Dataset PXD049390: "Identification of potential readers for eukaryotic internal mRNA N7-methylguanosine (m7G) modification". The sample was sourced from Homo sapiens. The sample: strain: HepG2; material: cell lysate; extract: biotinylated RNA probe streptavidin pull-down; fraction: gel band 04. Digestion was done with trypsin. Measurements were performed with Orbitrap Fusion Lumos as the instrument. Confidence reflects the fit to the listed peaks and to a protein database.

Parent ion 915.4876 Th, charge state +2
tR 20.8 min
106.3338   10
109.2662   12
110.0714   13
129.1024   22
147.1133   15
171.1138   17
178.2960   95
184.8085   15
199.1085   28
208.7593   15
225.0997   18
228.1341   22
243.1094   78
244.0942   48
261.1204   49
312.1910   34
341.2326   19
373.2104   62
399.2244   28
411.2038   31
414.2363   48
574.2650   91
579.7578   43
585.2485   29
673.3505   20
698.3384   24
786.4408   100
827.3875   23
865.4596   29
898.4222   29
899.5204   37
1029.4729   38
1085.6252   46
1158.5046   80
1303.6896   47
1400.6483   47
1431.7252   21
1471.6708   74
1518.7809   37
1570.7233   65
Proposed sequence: TPLSQSMSVLPTSKPEK
Estimated confidence: 0.99
Formula: C79H136N20O27S
Precursor error: +0.1 ppm
Bonds covered: 9 of 16
Protein: Rab11 family-interacting protein 1 (RAB11FIP1, Q6WKZ4)
Protein positions: 229-245
Organism: Homo sapiens
Order not shown by the fragments: T1-P2, S6-M7, S8-V9, P11-K14, P15-E16
Peaks accounted for: 129.1024 y1-H2O | 147.1133 y1 | 171.1138 a2 | 199.1085 b2 | 312.1910 b3 | 373.2104 y3 | 399.2244 b4 | 414.2363 int. PTSK | 786.4408 y7 | 899.5204 y8 | 1085.6252 y10 | 1303.6896 y12 | 1431.7252 y13 | 1518.7809 y14